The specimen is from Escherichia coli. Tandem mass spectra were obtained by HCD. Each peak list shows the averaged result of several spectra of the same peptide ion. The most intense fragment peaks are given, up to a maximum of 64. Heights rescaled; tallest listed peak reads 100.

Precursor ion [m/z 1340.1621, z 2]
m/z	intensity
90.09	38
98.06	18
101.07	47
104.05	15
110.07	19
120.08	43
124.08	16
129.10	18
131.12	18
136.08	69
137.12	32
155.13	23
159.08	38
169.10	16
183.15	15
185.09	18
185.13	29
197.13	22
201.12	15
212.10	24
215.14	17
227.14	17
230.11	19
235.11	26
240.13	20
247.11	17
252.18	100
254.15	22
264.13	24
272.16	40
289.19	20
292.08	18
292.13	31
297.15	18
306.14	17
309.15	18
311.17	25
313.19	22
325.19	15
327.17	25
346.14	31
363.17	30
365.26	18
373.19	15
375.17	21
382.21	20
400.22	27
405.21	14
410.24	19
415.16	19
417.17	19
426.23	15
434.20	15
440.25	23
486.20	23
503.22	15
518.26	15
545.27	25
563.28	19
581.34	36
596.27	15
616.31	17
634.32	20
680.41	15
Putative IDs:
#1 SALQYAASVAGLMITTEC(cm)MVTDLPK(+8) - 90%
Species: Escherichia coli
Peak labels:
- 101.07: Q immonium
- 104.05: M immonium
- 136.08: Y immonium
- 137.12: y1-H2O+
- 155.13: y1+
- 159.08: b2+
- 212.10: int(AAS-H2O)
- 230.11: int(AAS)
- 252.18: y2+
- 254.15: b3-H2O+
- 272.16: b3+
- 306.14: int(YAA)
- 313.19: int(ALQ)
- 363.17: int(QYA)
- 365.26: y3+
- 373.19: int(AGLM)
- 382.21: b4-H2O+
- 400.22: b4+
- 405.21: int(LQY)
- 434.20: int(QYAA)
- 545.27: b5-H2O+
- 563.28: b5+
- 581.34: y5+
- 616.31: b6-H2O+
- 634.32: b6+
- 680.41: y6+